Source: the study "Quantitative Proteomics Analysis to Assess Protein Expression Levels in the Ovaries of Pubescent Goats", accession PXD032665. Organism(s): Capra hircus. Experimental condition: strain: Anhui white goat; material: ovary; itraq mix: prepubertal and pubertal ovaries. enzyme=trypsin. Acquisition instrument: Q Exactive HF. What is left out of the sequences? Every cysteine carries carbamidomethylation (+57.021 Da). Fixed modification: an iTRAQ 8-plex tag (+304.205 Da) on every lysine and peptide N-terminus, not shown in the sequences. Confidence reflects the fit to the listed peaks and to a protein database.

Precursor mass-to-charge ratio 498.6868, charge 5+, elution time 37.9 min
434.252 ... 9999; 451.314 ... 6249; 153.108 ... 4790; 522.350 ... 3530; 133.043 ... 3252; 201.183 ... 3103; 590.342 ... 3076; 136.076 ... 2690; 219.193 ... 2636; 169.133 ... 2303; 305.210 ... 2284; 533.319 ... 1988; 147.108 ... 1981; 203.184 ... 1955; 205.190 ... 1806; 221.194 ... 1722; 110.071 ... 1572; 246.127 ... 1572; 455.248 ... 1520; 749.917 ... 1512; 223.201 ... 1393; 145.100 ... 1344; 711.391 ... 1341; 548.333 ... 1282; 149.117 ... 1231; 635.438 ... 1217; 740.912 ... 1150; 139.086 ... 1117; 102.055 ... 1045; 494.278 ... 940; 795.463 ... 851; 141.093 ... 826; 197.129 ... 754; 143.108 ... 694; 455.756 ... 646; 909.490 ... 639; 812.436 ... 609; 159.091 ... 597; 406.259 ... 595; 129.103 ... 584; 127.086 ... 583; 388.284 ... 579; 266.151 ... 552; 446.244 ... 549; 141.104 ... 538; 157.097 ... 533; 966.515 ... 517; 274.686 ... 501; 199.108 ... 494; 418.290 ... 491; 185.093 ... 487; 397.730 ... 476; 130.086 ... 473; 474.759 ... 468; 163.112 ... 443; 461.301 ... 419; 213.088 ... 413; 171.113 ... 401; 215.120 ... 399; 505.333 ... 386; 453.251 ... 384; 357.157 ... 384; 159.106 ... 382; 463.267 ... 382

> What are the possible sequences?
* EVGPTYKDPVCLAK, 99%

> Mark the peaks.
102.06: imm E; 133.04: imm C(cam); 136.08: imm Y; 305.21: intact tag; 357.16: int. PVC; 406.26: a(1); 434.25: b(1); 451.31: y(1); 522.35: y(2); 533.32: b(2); 590.34: b(3); 635.44: y(3); 711.39: int. YKD; 740.91: b(8)-H2O 2+; 749.92: b(8) 2+; 795.46: y(4); 812.44: int. TYKD; 909.49: int. PTYKD

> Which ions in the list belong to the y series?
y1, y2, y3 and y4.

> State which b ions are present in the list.
b1, b2, b3 and b8.